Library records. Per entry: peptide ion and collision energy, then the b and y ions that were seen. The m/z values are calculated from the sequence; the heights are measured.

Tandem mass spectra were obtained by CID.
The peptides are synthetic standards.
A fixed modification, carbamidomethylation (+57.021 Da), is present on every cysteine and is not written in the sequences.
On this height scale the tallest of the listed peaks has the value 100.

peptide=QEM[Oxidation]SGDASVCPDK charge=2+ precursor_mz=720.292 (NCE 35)
mz[258.108] = 2 (b2+)
mz[359.193] = 48 (y3+)
mz[388.684] = 3 (y7++)
mz[405.144] = 2 (b3+)
mz[474.708] = 7 (y9++)
mz[492.176] = 2 (b4+)
mz[519.223] = 100 (y4+)
mz[591.742] = 9 (y11++)
mz[618.292] = 21 (y5+)
mz[656.263] = 18 (y12++)
mz[664.224] = 11 (b6+)
mz[705.324] = 44 (y6+)
mz[735.261] = 4 (b7+)
mz[776.361] = 41 (y7+)
mz[891.388] = 15 (y8+)
mz[921.362] = 12 (b9+)
mz[948.409] = 14 (y9+)
mz[1035.441] = 25 (y10+)
mz[1081.392] = 7 (b10+)
mz[1182.477] = 8 (y11+)
mz[1293.472] = 3 (b12+)

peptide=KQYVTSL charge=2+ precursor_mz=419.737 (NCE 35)
mz[132.102] = 24 (y1+)
mz[219.134] = 79 (y2+)
mz[257.161] = 9 (b2+)
mz[320.182] = 57 (y3+)
mz[354.190] = 12 (b6++)
mz[519.293] = 81 (b4+)
mz[582.313] = 22 (y5+)
mz[620.340] = 100 (b5+)
mz[707.372] = 97 (b6+)
mz[710.372] = 2 (y6+)

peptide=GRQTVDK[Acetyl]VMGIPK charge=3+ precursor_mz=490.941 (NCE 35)
mz[147.113] = 2 (y1+)
mz[244.166] = 62 (y2+)
mz[271.656] = 5 (b5++)
mz[273.159] = 5 (y5++)
mz[322.694] = 6 (y6++)
mz[329.169] = 2 (b6++)
mz[342.188] = 2 (b3+)
mz[357.250] = 6 (y3+)
mz[407.746] = 9 (y7++)
mz[414.271] = 55 (y4+)
mz[443.236] = 6 (b4+)
mz[463.756] = 51 (b8++)
mz[465.260] = 26 (y8++)
mz[514.794] = 3 (y9++)
mz[529.277] = 22 (b9++)
mz[542.305] = 11 (b5+)
mz[545.312] = 50 (y5+)
mz[557.787] = 18 (b10++)
mz[565.318] = 7 (y10++)
mz[614.329] = 100 (b11++)
mz[629.347] = 2 (y11++)
mz[644.380] = 24 (y6+)
mz[657.331] = 4 (b6+)
mz[662.856] = 9 (b12++)
mz[814.486] = 4 (y7+)
mz[827.437] = 4 (b7+)
mz[926.505] = 3 (b8+)
mz[929.512] = 6 (y8+)

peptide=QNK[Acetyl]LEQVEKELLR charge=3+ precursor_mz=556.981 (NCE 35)
mz[175.119] = 3 (y1+)
mz[243.109] = 3 (b2+)
mz[288.203] = 6 (y2+)
mz[329.716] = 13 (y5++)
mz[394.237] = 8 (y6++)
mz[401.287] = 8 (y3+)
mz[413.214] = 3 (b3+)
mz[443.771] = 13 (y7++)
mz[507.801] = 56 (y8++)
mz[526.298] = 2 (b4+)
mz[530.330] = 16 (y4+)
mz[572.322] = 62 (y9++)
mz[628.864] = 100 (y10++)
mz[634.828] = 2 (b10++)
mz[655.341] = 3 (b5+)
mz[658.425] = 7 (y5+)
mz[713.917] = 19 (y11++)
mz[770.938] = 8 (y12++)
mz[783.400] = 1 (b6+)
mz[787.467] = 7 (y6+)
mz[886.536] = 3 (y7+)

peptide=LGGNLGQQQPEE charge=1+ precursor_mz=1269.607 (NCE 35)
mz[374.156] = 3 (y3+)
mz[455.261] = 2 (b5+)
mz[502.214] = 5 (y4+)
mz[630.273] = 5 (y5+)
mz[640.341] = 7 (b7+)
mz[758.332] = 3 (y6+)
mz[768.400] = 22 (b8+)
mz[815.353] = 8 (y7+)
mz[896.458] = 100 (b9+)
mz[928.437] = 12 (y8+)
mz[993.511] = 3 (b10+)
mz[1042.480] = 3 (y9+)
mz[1099.501] = 13 (y10+)
mz[1122.554] = 30 (b11+)
mz[1156.523] = 2 (y11+)

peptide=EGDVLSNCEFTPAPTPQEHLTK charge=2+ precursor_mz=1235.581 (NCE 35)
mz[498.303] = 2 (y4+)
mz[609.828] = 1 (y11++)
mz[627.346] = 3 (y5+)
mz[715.326] = 2 (b7+)
mz[733.886] = 2 (y13++)
mz[852.457] = 25 (y7+)
mz[875.356] = 2 (b8+)
mz[935.444] = 5 (y16++)
mz[953.505] = 4 (y8+)
mz[978.960] = 16 (y17++)
mz[1004.399] = 3 (b9+)
mz[1035.502] = 10 (y18++)
mz[1050.558] = 32 (y9+)
mz[1055.463] = 3 (b19++)
mz[1085.036] = 25 (y19++)
mz[1121.595] = 6 (y10+)
mz[1142.549] = 5 (y20++)
mz[1151.467] = 9 (b10+)
mz[1162.529] = 4 (b21++)
mz[1171.060] = 3 (y21++)
mz[1218.648] = 100 (y11+)
mz[1252.515] = 2 (b11+)
mz[1319.695] = 20 (y12+)
mz[1420.605] = 4 (b13+)
mz[1466.764] = 8 (y13+)
mz[1595.806] = 3 (y14+)
mz[1618.705] = 3 (b15+)
mz[1755.837] = 6 (y15+)
mz[1843.817] = 2 (b17+)
mz[1869.880] = 3 (y16+)
mz[1956.912] = 5 (y17+)

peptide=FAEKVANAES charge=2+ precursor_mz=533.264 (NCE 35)
mz[219.113] = 11 (b2+)
mz[235.092] = 6 (y2+)
mz[288.163] = 3 (b5++)
mz[306.130] = 3 (y3+)
mz[348.155] = 6 (b3+)
mz[416.222] = 9 (b8++)
mz[420.173] = 9 (y4+)
mz[424.211] = 3 (y8++)
mz[459.730] = 2 (y9++)
mz[476.250] = 7 (b4+)
mz[480.743] = 100 (b9++)
mz[491.210] = 4 (y5+)
mz[575.319] = 9 (b5+)
mz[590.278] = 2 (y6+)
mz[646.356] = 19 (b6+)
mz[718.373] = 5 (y7+)
mz[760.399] = 11 (b7+)
mz[831.436] = 32 (b8+)
mz[847.416] = 15 (y8+)
mz[918.453] = 2 (y9+)
mz[960.479] = 7 (b9+)

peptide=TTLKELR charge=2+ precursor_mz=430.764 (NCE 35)
mz[175.119] = 27 (y1+)
mz[203.103] = 19 (b2+)
mz[273.174] = 8 (y4++)
mz[288.203] = 41 (y2+)
mz[329.716] = 92 (y5++)
mz[380.240] = 46 (y6++)
mz[417.246] = 68 (y3+)
mz[444.282] = 5 (b4+)
mz[545.341] = 97 (y4+)
mz[573.324] = 19 (b5+)
mz[658.425] = 100 (y5+)
mz[686.408] = 8 (b6+)

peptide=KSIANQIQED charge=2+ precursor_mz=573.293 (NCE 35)
mz[216.134] = 2 (b2+)
mz[257.653] = 7 (b5++)
mz[263.087] = 26 (y2+)
mz[329.218] = 4 (b3+)
mz[378.224] = 2 (b7++)
mz[391.146] = 26 (y3+)
mz[400.255] = 16 (b4+)
mz[442.253] = 11 (b8++)
mz[504.230] = 15 (y4+)
mz[506.775] = 97 (b9++)
mz[514.298] = 8 (b5+)
mz[632.289] = 11 (y5+)
mz[642.357] = 17 (b6+)
mz[746.332] = 12 (y6+)
mz[755.441] = 64 (b7+)
mz[817.369] = 9 (y7+)
mz[883.500] = 100 (b8+)
mz[930.453] = 2 (y8+)
mz[1012.542] = 3 (b9+)

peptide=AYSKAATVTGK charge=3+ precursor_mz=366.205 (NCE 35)
mz[147.113] = 5 (y1+)
mz[202.629] = 3 (y4++)
mz[204.134] = 2 (y2+)
mz[235.108] = 20 (b2+)
mz[253.153] = 5 (y5++)
mz[261.140] = 2 (b5++)
mz[288.671] = 3 (y6++)
mz[296.658] = 5 (b6++)
mz[305.182] = 17 (y3+)
mz[322.140] = 2 (b3+)
mz[324.190] = 4 (y7++)
mz[347.182] = 5 (b7++)
mz[388.237] = 6 (y8++)
mz[396.716] = 2 (b8++)
mz[404.250] = 12 (y4+)
mz[431.753] = 100 (y9++)
mz[450.235] = 5 (b4+)
mz[475.751] = 7 (b10++)
mz[505.298] = 8 (y5+)
mz[513.285] = 2 (y10++)
mz[521.272] = 2 (b5+)
mz[576.335] = 3 (y6+)
mz[592.309] = 3 (b6+)
mz[647.372] = 8 (y7+)
mz[693.357] = 3 (b7+)

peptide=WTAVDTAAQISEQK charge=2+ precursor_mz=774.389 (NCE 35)
mz[275.171] = 8 (y2+)
mz[288.134] = 12 (b2+)
mz[359.171] = 15 (b3+)
mz[404.214] = 15 (y3+)
mz[437.735] = 3 (y8++)
mz[458.240] = 21 (b4+)
mz[488.259] = 3 (y9++)
mz[491.246] = 73 (y4+)
mz[545.772] = 4 (y10++)
mz[573.267] = 25 (b5+)
mz[595.307] = 3 (y11++)
mz[604.330] = 37 (y5+)
mz[630.825] = 10 (y12++)
mz[674.314] = 10 (b6+)
mz[681.349] = 10 (y13++)
mz[732.389] = 45 (y6+)
mz[745.352] = 26 (b7+)
mz[803.426] = 77 (y7+)
mz[816.389] = 12 (b8+)
mz[874.463] = 38 (y8+)
mz[944.447] = 16 (b9+)
mz[975.511] = 47 (y9+)
mz[1057.531] = 38 (b10+)
mz[1090.537] = 100 (y10+)
mz[1144.563] = 21 (b11+)
mz[1189.606] = 37 (y11+)
mz[1260.643] = 55 (y12+)
mz[1273.606] = 8 (b12+)
mz[1361.691] = 4 (y13+)
mz[1401.664] = 11 (b13+)

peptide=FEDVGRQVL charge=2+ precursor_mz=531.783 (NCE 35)
mz[231.170] = 11 (y2+)
mz[258.169] = 2 (y4++)
mz[277.118] = 38 (b2+)
mz[286.679] = 4 (y5++)
mz[336.214] = 2 (y6++)
mz[352.672] = 1 (b6++)
mz[359.229] = 6 (y3+)
mz[392.145] = 32 (b3+)
mz[416.701] = 16 (b7++)
mz[458.248] = 12 (y8++)
mz[466.235] = 100 (b8++)
mz[491.214] = 23 (b4+)
mz[515.330] = 11 (y4+)
mz[548.235] = 5 (b5+)
mz[572.352] = 54 (y5+)
mz[671.420] = 25 (y6+)
mz[704.336] = 12 (b6+)
mz[786.447] = 74 (y7+)
mz[832.395] = 30 (b7+)
mz[915.489] = 5 (y8+)
mz[931.463] = 15 (b8+)

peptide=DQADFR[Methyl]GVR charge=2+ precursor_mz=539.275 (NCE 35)
mz[175.119] = 2 (y1+)
mz[244.093] = 3 (b2+)
mz[315.130] = 2 (b3+)
mz[324.701] = 61 (y5++)
mz[331.209] = 4 (y3+)
mz[382.214] = 3 (y6++)
mz[417.733] = 3 (y7++)
mz[430.157] = 5 (b4+)
mz[481.762] = 100 (y8++)
mz[501.326] = 1 (y4+)
mz[648.394] = 3 (y5+)
mz[763.421] = 1 (y6+)
mz[903.432] = 5 (b8+)

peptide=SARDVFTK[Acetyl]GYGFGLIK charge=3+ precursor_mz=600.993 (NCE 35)
mz[187.144] = 1 (y3++)
mz[260.197] = 8 (y2+)
mz[315.178] = 2 (b3+)
mz[317.700] = 1 (y6++)
mz[338.674] = 1 (b6++)
mz[373.281] = 3 (y3+)
mz[389.198] = 3 (b7++)
mz[399.231] = 8 (y7++)
mz[427.742] = 6 (y8++)
mz[430.302] = 13 (y4+)
mz[474.251] = 54 (b8++)
mz[502.762] = 25 (b9++)
mz[512.795] = 28 (y9++)
mz[529.273] = 7 (b5+)
mz[563.319] = 53 (y10++)
mz[577.371] = 12 (y5+)
mz[584.293] = 52 (b10++)
mz[612.804] = 3 (b11++)
mz[634.392] = 58 (y6+)
mz[636.853] = 9 (y11++)
mz[676.341] = 28 (b6+)
mz[686.387] = 10 (y12++)
mz[714.849] = 8 (b13++)
mz[771.391] = 31 (b14++)
mz[777.389] = 16 (b7+)
mz[797.456] = 34 (y7+)
mz[821.951] = 2 (y14++)
mz[827.933] = 43 (b15++)
mz[854.477] = 100 (y8+)
mz[857.470] = 2 (y15++)
mz[947.495] = 6 (b8+)
mz[1004.516] = 7 (b9+)
mz[1024.583] = 8 (y9+)
mz[1125.630] = 3 (y10+)